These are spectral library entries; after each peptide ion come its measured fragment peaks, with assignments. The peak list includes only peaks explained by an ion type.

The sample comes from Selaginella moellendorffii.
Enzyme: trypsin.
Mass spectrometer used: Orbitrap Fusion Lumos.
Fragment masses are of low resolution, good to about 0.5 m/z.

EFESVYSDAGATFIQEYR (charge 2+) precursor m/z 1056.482
m/z 595.53 | abundance 46 | assignment y4
m/z 708.59 | abundance 36 | assignment y5
m/z 855.70 | abundance 62 | assignment y6
m/z 856.68 | abundance 30 | assignment y6 M+1
m/z 956.70 | abundance 74 | assignment y7
m/z 1010.68 | abundance 43 | assignment b9-H2O
m/z 1011.87 | abundance 25 | assignment b9-H2O M+1
m/z 1027.86 | abundance 52 | assignment y8
m/z 1084.84 | abundance 100 | assignment y9
m/z 1085.86 | abundance 60 | assignment y9 M+1
m/z 1138.77 | abundance 21 | assignment b11-H2O
m/z 1155.85 | abundance 44 | assignment y10
m/z 1156.83 | abundance 64 | assignment b11
m/z 1257.86 | abundance 27 | assignment b12
m/z 1270.94 | abundance 55 | assignment y11
m/z 1271.94 | abundance 50 | assignment y11 M+1
m/z 1357.91 | abundance 78 | assignment y12
m/z 1358.93 | abundance 41 | assignment y12 M+1
m/z 1521.01 | abundance 80 | assignment y13
m/z 1521.99 | abundance 80 | assignment y13 M+1
Conf.: almost certain

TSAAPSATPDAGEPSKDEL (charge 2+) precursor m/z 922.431
m/z 669.50 | abundance 7 | assignment b8-H2O
m/z 687.50 | abundance 12 | assignment b8
m/z 688.52 | abundance 20 | assignment y6
m/z 689.41 | abundance 6 | assignment y6 M+1
m/z 757.63 | abundance 100 | assignment y15^2
m/z 828.70 | abundance 6 | assignment y17^2
m/z 857.15 | abundance 16 | assignment b18^2
m/z 874.70 | abundance 9 | assignment y8
m/z 899.61 | abundance 20 | assignment b10
m/z 900.48 | abundance 7 | assignment b10 M+1
m/z 945.74 | abundance 5 | assignment y9
m/z 970.60 | abundance 5 | assignment b11
m/z 1138.78 | abundance 8 | assignment b13-H2O
m/z 1156.74 | abundance 17 | assignment b13
m/z 1157.80 | abundance 47 | assignment y11
m/z 1158.74 | abundance 14 | assignment y11 M+1
m/z 1258.83 | abundance 17 | assignment y12
m/z 1259.88 | abundance 7 | assignment y12 M+1
m/z 1329.82 | abundance 8 | assignment y13
m/z 1514.04 | abundance 35 | assignment y15
m/z 1515.01 | abundance 18 | assignment y15 M+1
Conf.: almost certain

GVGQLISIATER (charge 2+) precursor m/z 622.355
m/z 405.39 | abundance 19 | assignment y3
m/z 438.37 | abundance 11 | assignment b5-NH3
m/z 455.38 | abundance 19 | assignment b5
m/z 476.41 | abundance 33 | assignment y4
m/z 477.46 | abundance 8 | assignment y4 M+1
m/z 544.48 | abundance 23 | assignment y10^2
m/z 550.55 | abundance 9 | assignment b6-H2O
m/z 551.50 | abundance 17 | assignment b6-NH3
m/z 568.48 | abundance 41 | assignment b6
m/z 569.48 | abundance 9 | assignment b6 M+1
m/z 589.52 | abundance 20 | assignment y5
m/z 613.73 | abundance 87 | assignment precursor-H2O^2
m/z 637.56 | abundance 8 | assignment b7-H2O
m/z 655.53 | abundance 10 | assignment b7
m/z 676.55 | abundance 100 | assignment y6
m/z 677.53 | abundance 22 | assignment y6 M+1
m/z 750.63 | abundance 16 | assignment b8-H2O
m/z 751.77 | abundance 9 | assignment b8-H2O M+1
m/z 768.68 | abundance 17 | assignment b8
m/z 769.64 | abundance 9 | assignment b8 M+1
m/z 789.65 | abundance 77 | assignment y7
m/z 790.62 | abundance 23 | assignment y7 M+1
m/z 821.74 | abundance 8 | assignment b9-H2O
m/z 839.71 | abundance 11 | assignment b9
m/z 840.76 | abundance 7 | assignment b9 M+1
m/z 885.71 | abundance 12 | assignment y8-NH3
m/z 902.75 | abundance 39 | assignment y8
m/z 903.72 | abundance 18 | assignment y8 M+1
m/z 1087.87 | abundance 10 | assignment y10
Conf.: almost certain

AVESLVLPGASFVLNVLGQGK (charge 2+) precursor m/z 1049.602
m/z 482.46 | abundance 4 | assignment b5-H2O
m/z 500.46 | abundance 4 | assignment b5
m/z 599.48 | abundance 12 | assignment b6
m/z 694.67 | abundance 7 | assignment b7-H2O
m/z 712.55 | abundance 15 | assignment b7
m/z 713.60 | abundance 6 | assignment b7 M+1
m/z 715.63 | abundance 4 | assignment y7
m/z 750.85 | abundance 4 | assignment y15^2
m/z 828.72 | abundance 4 | assignment y8
m/z 937.85 | abundance 7 | assignment b10
m/z 938.80 | abundance 3 | assignment b10 M+1
m/z 1024.75 | abundance 3 | assignment b11
m/z 1074.85 | abundance 7 | assignment y10
m/z 1075.83 | abundance 4 | assignment y10 M+1
m/z 1161.96 | abundance 13 | assignment y11
m/z 1162.98 | abundance 7 | assignment y11 M+1
m/z 1232.98 | abundance 3 | assignment y12
m/z 1270.95 | abundance 4 | assignment b13
m/z 1368.99 | abundance 3 | assignment y14-H2O
m/z 1384.06 | abundance 3 | assignment b14
m/z 1387.08 | abundance 100 | assignment y14
m/z 1388.05 | abundance 79 | assignment y14 M+1
m/z 1500.14 | abundance 24 | assignment y15
m/z 1501.14 | abundance 19 | assignment y15 M+1
m/z 1597.27 | abundance 3 | assignment b16
m/z 1599.22 | abundance 7 | assignment y16
m/z 1600.21 | abundance 5 | assignment y16 M+1
m/z 1710.26 | abundance 4 | assignment b17
Conf.: almost certain